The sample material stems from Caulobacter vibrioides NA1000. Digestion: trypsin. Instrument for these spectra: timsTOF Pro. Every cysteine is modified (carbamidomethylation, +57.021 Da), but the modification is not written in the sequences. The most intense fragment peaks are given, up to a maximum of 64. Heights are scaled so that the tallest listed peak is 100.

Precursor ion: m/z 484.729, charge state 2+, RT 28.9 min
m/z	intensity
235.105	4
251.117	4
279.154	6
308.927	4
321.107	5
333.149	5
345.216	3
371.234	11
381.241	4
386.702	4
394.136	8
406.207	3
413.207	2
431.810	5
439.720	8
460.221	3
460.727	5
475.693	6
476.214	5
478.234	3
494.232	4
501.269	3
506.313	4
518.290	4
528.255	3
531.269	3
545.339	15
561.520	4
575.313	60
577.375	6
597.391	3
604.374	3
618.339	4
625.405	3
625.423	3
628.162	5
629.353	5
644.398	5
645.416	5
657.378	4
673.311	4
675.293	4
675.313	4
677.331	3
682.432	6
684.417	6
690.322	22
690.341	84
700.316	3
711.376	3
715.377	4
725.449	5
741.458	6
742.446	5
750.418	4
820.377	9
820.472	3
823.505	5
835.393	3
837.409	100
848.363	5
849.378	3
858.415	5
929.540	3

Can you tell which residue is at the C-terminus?
Arginine, R.

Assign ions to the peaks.
y(5)-H2O++ = 279.15, precursor-NH3++ = 476.21, y(4)-NH3+ = 501.27, y(4)+ = 518.29, y(5)+ = 575.31, y(6)-NH3+ = 673.31, y(6)+ = 690.34, y(7)-NH3+ = 820.38, y(7)+ = 837.41

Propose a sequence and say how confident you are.
  MFDGLTER (confident)